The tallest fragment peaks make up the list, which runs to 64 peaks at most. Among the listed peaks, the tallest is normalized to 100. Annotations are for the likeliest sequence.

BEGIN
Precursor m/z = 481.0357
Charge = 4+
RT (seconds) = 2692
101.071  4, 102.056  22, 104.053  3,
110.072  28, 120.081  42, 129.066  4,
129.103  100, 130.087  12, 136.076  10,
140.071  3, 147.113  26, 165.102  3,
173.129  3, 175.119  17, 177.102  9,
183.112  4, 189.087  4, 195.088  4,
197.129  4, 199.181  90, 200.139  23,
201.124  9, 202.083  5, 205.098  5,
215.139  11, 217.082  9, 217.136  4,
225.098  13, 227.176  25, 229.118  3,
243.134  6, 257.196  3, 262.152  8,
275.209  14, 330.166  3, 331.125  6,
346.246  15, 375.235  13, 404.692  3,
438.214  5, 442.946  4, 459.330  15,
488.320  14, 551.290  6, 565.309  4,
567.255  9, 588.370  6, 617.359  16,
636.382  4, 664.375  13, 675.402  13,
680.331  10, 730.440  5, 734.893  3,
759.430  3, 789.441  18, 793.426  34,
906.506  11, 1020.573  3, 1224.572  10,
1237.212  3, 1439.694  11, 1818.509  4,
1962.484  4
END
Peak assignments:
y1: 147.113
y2: 275.209
y3: 346.246
y4: 459.330
y5: 588.370
y6: 675.402
y7: 789.441
y14++: 734.893
b2: 227.176
y1-H2O: 129.103
y1-NH3: 130.087
y2-H2O: 257.196
a2: 199.181
internal-SEI: 330.166
internal-NSE: 331.125
E immonium: 102.056
H immonium: 110.072
Possible peptides:
1. IILLSHGGVEINSEIAKK (prob. 0.99)
Formula: C86H149N23O26; Precursor error: +4.8 ppm; Intensity explained: 50%; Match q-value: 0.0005; Stretches of unproven order: S5-I11

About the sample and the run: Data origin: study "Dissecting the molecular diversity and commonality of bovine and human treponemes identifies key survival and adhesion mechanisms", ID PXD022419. Conditions of this sample: material: cell pellet. The digesting enzyme was trypsin. MS used: Q Exactive.